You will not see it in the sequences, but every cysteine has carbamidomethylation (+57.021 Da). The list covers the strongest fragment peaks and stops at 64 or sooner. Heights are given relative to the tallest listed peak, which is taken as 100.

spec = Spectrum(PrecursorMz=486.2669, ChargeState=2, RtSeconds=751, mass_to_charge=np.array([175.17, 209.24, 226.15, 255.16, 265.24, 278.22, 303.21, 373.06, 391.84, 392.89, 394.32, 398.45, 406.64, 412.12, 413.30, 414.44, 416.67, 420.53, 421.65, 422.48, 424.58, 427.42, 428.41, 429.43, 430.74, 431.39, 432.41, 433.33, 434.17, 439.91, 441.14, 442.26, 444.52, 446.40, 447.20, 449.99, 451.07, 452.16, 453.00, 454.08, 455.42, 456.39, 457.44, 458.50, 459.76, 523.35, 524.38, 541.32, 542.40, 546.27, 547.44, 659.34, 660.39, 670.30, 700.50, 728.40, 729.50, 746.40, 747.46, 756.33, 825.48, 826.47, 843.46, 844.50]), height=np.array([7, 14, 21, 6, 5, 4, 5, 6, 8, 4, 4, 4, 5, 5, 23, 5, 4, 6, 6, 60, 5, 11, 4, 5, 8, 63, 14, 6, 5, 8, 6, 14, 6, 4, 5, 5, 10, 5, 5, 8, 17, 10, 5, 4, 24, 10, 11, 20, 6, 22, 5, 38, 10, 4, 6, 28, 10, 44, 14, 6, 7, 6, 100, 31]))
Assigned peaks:
  843.46 y7
  431.39 y3
  422.48 y7^2
  746.40 y6
  659.34 y5
  844.50 y7 isotope
  728.40 y6-H2O
  413.30 y3-H2O or y7-H2O^2
  546.27 y4
  226.15 b2
  541.32 b5
  747.46 y6 isotope
  209.24 b2-NH3
  432.41 y3 isotope
  524.38 b5-NH3
  660.39 y5 isotope
  729.50 y6-H2O isotope
  523.35 b5-H2O
  825.48 y7-H2O
  175.17 y1
  542.40 b5 isotope
  303.21 y2
  547.44 y4 isotope
Candidates, best first:
1. KPSLDQQR (confidence 99%)
Chemical formula: C40H70N14O14 | Calculated monoisotopic mass: 970.5196 Da | Mass error: -0.4 ppm | Matched intensity: 67% | Bonds covered: 7 of 7 | Species: Homo sapiens | Observed mass: 970.519 Da | Peptide ends: one end was not made by the enzyme | Residues whose order the peaks leave open: none

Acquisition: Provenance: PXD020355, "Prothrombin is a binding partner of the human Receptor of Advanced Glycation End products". The sample derives from Homo sapiens. Pull-down from human plasma with the RAGE ectodomain, SDS-PAGE, in-gel reduction/alkylation, sequential trypsin then chymotrypsin digestion; nanoLC on a C18 PepMap column, LTQ-Orbitrap XL, positive ESI, DDA with top-9 CID. Enzymatic digestion was performed using chymotrypsin. Fragmented using CID. MS2 resolution: low (0.5 m/z tolerance).